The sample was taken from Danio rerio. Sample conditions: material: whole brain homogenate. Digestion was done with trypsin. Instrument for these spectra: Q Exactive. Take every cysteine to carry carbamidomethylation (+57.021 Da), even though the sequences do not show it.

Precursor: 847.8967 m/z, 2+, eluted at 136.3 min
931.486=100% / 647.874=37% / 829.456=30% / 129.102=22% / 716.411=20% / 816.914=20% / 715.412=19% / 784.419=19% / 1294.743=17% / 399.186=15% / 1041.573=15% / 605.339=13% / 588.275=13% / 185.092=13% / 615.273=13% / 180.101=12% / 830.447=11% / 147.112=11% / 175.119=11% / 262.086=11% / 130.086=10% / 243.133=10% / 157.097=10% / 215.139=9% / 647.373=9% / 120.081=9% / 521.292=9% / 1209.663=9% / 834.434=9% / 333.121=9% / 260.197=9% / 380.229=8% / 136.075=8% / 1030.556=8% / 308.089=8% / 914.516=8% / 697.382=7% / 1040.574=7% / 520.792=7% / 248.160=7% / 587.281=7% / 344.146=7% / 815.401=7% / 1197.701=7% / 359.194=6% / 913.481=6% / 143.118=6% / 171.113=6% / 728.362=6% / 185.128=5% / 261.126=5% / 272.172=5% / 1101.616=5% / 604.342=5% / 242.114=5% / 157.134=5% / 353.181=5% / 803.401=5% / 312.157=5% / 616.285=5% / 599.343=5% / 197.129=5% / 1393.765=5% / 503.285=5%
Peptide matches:
1) TCANM[Oxidation]AVPPAYADLGK (prob. 0.99)
Mods: oxidation on M5
Chemical formula: C72H115N19O24S2
Matched intensity: 29%
Bond coverage: 7 of 15
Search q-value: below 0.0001
From protein: Non-selective voltage-gated ion channel VDAC3 (vdac3, A0A8M2BEA1)
Order not fixed by the main ion series: T1-C2, N4-A6, P9-Y11, A12-G15
Peak annotations: 129.102 (y1-H2O); 130.086 (y1-NH3); 136.075 (Imm-Y); 147.112 (y1); 262.086 (b2); 333.121 (b3); 503.285 (y5); 615.273 (int. PPAYAD); 834.434 (y8); 913.481 (y9-H2O); 931.486 (y9); 1030.556 (y10)